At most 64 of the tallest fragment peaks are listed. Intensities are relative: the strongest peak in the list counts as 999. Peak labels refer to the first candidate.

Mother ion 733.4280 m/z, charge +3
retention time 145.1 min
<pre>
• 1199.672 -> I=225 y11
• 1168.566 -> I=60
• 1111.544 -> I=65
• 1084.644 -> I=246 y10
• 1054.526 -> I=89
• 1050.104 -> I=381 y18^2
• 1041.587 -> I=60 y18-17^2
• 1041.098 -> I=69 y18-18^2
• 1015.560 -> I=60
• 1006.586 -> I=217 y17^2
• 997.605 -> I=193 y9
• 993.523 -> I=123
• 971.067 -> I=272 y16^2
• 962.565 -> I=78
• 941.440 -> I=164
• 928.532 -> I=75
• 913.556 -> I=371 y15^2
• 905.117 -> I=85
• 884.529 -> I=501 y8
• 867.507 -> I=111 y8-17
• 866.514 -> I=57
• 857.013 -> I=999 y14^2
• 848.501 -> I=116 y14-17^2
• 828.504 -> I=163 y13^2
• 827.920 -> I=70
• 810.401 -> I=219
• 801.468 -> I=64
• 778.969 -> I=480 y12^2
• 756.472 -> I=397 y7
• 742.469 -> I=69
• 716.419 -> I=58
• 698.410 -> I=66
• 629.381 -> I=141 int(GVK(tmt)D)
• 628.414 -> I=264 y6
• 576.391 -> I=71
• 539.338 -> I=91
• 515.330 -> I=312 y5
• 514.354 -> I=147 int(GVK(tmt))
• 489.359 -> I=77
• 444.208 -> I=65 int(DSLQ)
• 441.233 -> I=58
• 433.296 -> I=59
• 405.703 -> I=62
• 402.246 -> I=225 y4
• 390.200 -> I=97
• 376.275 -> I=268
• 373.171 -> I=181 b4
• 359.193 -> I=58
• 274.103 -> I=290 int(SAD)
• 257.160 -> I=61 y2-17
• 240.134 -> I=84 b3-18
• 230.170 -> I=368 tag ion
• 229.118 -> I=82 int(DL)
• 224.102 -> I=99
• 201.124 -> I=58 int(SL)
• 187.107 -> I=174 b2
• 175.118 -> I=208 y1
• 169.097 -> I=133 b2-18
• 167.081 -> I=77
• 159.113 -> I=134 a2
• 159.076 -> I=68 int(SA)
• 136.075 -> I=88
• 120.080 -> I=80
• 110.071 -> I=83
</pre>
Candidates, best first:
1) VSADLGVK(tmt)DSLQQLLGAVR 99%
PTMs: a TMT 6/10/11-plex tag on K8; Error: -0.5 ppm; Bond coverage: 16 of 18; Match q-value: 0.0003; Source protein: Sepiapterin reductase (SPR, A0ABI7XKL8); Location: 72-90; Neutral mass: 2197.262 Da; Order not fixed by the main ion series: G16-V18

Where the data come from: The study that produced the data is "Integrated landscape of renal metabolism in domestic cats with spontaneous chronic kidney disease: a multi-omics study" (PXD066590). The biological material was derived from Felis catus. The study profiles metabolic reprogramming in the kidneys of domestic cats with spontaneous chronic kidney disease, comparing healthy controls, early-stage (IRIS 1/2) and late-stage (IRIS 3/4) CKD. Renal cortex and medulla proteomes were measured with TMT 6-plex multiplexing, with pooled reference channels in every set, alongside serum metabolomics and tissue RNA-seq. Sample conditions: material: kidney medulla. Digestion was done with trypsin. MS instrument: Orbitrap Fusion Lumos.